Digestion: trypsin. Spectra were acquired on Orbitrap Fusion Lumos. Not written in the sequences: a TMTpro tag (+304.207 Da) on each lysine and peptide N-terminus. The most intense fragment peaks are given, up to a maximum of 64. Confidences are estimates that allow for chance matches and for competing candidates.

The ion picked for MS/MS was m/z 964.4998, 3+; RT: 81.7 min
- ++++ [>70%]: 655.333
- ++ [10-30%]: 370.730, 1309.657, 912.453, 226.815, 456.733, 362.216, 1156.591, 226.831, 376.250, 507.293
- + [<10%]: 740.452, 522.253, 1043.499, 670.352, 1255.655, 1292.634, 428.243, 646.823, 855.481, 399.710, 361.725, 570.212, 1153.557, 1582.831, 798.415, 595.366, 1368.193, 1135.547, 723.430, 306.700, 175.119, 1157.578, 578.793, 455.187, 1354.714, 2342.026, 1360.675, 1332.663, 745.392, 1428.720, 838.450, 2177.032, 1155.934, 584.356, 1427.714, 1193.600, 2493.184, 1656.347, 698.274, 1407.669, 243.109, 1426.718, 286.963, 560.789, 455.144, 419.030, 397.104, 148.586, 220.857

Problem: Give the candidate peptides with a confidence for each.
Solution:
* AMYQNMLVVIDPNQDDQPALRR 99%

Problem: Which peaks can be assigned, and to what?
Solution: 655.333 y11²⁺; 370.730 y6²⁺; 1309.657 y11; 912.453 b5; 362.216 y6-NH3²⁺; 1156.591 b7; 376.250 b1; 507.293 b2; 740.452 y6; 1043.499 b6; 670.352 b3; 1255.655 b8; 1292.634 y11-NH3; 428.243 y7²⁺; 646.823 y11-NH3²⁺; 855.481 y7; 570.212 int PNQDD; 1582.831 b11; 798.415 b4; 595.366 y5-NH3; 723.430 y6-NH3; 306.700 y5²⁺; 175.119 y1; 455.187 int DPNQ; 1354.714 b9; 838.450 y7-NH3; 698.274 int PNQDDQ; 1407.669 y12-NH3; 243.109 int QN

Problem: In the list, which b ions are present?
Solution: b1, b2, b3, b4, b5, b6, b7, b8, b9 and b11.

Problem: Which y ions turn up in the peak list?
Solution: y1, y5, y6, y7 and y11.

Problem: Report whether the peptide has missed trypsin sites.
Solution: 1: after R21.